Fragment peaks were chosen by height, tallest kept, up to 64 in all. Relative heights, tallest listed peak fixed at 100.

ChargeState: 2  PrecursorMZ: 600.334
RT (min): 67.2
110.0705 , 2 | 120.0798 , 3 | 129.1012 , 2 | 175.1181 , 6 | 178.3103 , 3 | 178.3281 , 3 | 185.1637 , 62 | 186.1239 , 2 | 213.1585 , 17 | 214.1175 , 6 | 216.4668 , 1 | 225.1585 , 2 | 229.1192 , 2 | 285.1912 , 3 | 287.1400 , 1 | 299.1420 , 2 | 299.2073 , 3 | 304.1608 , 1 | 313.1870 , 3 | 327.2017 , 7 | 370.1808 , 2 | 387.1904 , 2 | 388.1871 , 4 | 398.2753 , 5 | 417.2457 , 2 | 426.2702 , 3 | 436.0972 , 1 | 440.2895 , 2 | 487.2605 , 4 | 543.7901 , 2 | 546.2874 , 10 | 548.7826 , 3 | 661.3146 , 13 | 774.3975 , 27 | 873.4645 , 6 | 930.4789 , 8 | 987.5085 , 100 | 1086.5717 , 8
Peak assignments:
* 175.1181 = y1 +R
* 304.1608 = y2 +E
* 417.2457 = y3 +L
* 546.2874 = y4 +E
* 661.3146 = y5 +D
* 774.3975 = y6 +L
* 873.4645 = y7 +V
* 930.4789 = y8 +G
* 987.5085 = y9 +G
* 1086.5717 = y10 +V
* 543.7901 = y10²⁺
* 213.1585 = b2 +LV
* 327.2017 = b4 +GG
* 426.2702 = b5 +V
* 185.1637 = a2
* 299.2073 = a4
* 398.2753 = a5
* 214.1175 = internal VGG
* 229.1192 = internal LD
* 313.1870 = internal VGGV
Putative IDs:
#1 LVGGVLDELER, probability 0.99
PTMs: none
Calculated monoisotopic mass: 1198.6558 Da
Cleavages seen: 10 of 10
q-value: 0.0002
Observed mass: 1198.653 Da
Order not shown by the fragments: none

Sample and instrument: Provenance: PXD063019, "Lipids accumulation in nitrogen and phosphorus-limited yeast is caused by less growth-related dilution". Species in the dataset: Yarrowia lipolytica and Rhodotorula toruloides. Sample details: strain: IFO0880; material: cells; method: label-free data-dependent acquisition, Orbitrap Fusion Lumos. Proteolytic enzyme: trypsin. Precursors were fragmented using HCD.